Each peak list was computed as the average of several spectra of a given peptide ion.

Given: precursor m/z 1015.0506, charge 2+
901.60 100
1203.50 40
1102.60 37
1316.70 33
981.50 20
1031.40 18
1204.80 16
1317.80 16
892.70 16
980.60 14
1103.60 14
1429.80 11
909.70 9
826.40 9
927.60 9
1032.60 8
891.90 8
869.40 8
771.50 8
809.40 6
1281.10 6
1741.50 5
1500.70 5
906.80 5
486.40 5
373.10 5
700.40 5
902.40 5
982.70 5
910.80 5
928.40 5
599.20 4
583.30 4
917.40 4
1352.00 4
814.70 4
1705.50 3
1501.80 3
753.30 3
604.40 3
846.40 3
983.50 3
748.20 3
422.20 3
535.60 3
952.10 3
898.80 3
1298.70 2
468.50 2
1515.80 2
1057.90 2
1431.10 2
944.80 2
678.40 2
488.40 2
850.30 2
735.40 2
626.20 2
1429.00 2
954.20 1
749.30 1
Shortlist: {"NLPGM[+15.9949]AILTAPWFLAEIR": "very strong, 99%"}
Modifications: oxidation on M5; Elemental formula: C95H149N23O24S; Theoretical neutral mass: 2028.0867 Da; Protein match: Delta(7)-sterol 5(6)-desaturase erg32 (erg32, O13666); Protein positions: 117-134; Protein's organism: Schizosaccharomyces pombe; Order taken from the database: N1-L2, P3-M5, P11-W12, F13-L14, A15-R18
Matched peaks: 488.40 = y4; 748.20 = y6; 749.30 = y6 M+1; 809.40 = b8-NH3; 826.40 = b8; 892.70 = y16-H2O^2; 901.60 = y16^2; 917.40 = y7-NH3; 927.60 = b9; 928.40 = b9 M+1; 980.60 = b10-H2O; 981.50 = b10-NH3; 1031.40 = y8; 1032.60 = y8 M+1; 1102.60 = y9; 1103.60 = y9 M+1; 1203.50 = y10; 1298.70 = y11-H2O; 1316.70 = y11; 1317.80 = y11 M+1; 1429.80 = y12; 1500.70 = y13; 1501.80 = y13 M+1

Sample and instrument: The sample is from Schizosaccharomyces pombe. Fragmentation was done with CID. The fragment scans are low resolution (about ±0.5 m/z).